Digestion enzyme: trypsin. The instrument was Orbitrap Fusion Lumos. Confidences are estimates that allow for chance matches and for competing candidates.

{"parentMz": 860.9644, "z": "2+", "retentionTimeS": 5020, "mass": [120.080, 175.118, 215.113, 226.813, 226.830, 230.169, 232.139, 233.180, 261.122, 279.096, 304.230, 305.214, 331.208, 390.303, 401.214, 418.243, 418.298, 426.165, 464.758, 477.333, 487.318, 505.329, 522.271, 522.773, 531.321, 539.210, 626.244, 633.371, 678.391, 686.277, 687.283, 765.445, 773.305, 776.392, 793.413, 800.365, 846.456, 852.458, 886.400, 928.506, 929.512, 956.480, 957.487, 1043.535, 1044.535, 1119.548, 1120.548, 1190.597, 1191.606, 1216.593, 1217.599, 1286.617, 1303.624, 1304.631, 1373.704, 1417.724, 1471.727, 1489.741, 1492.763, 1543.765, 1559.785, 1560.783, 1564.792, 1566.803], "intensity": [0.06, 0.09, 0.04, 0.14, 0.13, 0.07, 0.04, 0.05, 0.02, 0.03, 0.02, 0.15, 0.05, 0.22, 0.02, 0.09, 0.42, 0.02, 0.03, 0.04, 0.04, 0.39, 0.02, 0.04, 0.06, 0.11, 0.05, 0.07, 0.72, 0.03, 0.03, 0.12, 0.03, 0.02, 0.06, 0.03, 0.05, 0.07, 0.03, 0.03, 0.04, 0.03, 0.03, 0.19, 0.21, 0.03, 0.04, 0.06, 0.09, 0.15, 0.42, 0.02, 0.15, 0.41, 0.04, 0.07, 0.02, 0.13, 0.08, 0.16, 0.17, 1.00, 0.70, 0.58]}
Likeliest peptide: [+304.2071]-LSPYYDFISVGR
Confidence in the match: 99%
Formula: C75[13C]7H122N16[15N]2O22
Precursor error: -0.8 ppm
Matched intensity: 43%
Backbone bonds with an ion: 11 of 11
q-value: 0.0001
Precursor neutral mass: 1719.914 Da
Stretches of unproven order: none
Peak annotations: F immonium 120.080; y1 175.118; y2-NH3 215.113; y2 232.139; cleaved tag 305.214; y3 331.208; a1 390.303; y4-NH3 401.214; y4 418.243; b1 418.298; internal YDF 426.165; a2 477.333; b2-H2O 487.318; b2 505.329; y5 531.321; internal PYYD 539.210; y6 678.391; internal PYYDF 686.277; b4 765.445; y7-NH3 776.392; y7 793.413; b5 928.506; y8 956.480; y8 13C 957.487; b6 1043.535; b6 13C 1044.535; y9 1119.548; y9 13C 1120.548; b7 1190.597; y10 1216.593; y11 1303.624